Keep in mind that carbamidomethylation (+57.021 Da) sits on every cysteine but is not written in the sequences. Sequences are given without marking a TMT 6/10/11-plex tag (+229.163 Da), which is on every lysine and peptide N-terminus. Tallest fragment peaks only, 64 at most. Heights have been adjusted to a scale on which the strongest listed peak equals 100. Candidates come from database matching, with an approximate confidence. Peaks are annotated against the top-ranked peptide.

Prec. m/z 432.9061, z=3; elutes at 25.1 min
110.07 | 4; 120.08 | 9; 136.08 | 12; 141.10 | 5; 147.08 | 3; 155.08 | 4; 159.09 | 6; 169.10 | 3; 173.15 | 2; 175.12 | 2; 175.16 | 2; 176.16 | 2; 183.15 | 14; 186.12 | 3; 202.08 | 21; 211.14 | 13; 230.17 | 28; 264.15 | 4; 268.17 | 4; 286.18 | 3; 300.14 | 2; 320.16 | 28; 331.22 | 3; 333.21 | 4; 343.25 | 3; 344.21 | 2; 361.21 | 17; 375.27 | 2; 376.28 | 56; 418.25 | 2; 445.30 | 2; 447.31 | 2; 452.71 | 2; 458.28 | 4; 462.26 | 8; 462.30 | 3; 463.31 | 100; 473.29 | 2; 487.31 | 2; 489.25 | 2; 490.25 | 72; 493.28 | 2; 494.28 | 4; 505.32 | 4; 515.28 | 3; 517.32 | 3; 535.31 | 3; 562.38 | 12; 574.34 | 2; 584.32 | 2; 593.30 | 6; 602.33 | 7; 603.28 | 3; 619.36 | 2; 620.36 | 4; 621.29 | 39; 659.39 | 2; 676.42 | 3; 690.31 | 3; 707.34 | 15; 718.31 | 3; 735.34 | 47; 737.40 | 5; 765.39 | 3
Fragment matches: [(230.17, "whole tag"), (333.21, "a1"), (361.21, "b1"), (376.28, "y1"), (445.30, "y2-H2O"), (462.26, "a2"), (463.31, "y2"), (490.25, "b2"), (562.38, "y3"), (593.30, "a3"), (603.28, "b3-H2O"), (621.29, "b3"), (659.39, "y4-NH3"), (676.42, "y4"), (707.34, "a4"), (718.31, "b4-NH3"), (735.34, "b4")]
Candidates, best first:
  MEMNVSK - firm
Share of listed intensity explained: 65%
Stretches of unproven order: none

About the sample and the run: organism=Chryseobacterium sp. P567. The sample: strain: WX1; material: cells; time: 24 h; medium: doxycycline degradation medium. The peptides result from digestion with trypsin. Run on Orbitrap Exploris 480, fragmented with HCD.